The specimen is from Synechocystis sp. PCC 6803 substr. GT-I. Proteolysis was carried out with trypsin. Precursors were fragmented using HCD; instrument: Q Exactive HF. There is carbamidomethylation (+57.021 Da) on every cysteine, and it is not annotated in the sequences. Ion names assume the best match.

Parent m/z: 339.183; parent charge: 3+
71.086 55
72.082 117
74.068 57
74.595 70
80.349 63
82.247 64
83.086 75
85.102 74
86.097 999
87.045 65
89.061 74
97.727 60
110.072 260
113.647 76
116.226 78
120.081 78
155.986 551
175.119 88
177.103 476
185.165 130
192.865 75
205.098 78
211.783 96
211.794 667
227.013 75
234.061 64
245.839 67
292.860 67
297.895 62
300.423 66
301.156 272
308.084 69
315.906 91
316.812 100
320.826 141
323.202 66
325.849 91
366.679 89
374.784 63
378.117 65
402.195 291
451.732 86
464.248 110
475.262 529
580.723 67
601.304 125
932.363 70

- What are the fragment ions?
  y1 175.119; y4 464.248; y5 601.304; y5++ 301.156; y6++ 366.679; y7++ 402.195; y8++ 451.732; a2 185.165; imm. V 72.082; imm. L/I 86.097; imm. H 110.072

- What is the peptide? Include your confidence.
  IVAMHSTTR
Reliability: firm, 99%
Other contenders: nothing close

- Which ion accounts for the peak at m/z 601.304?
  Assignment for m/z 601.304: y5, i.e. the last 5 residues (HSTTR), charge 1+.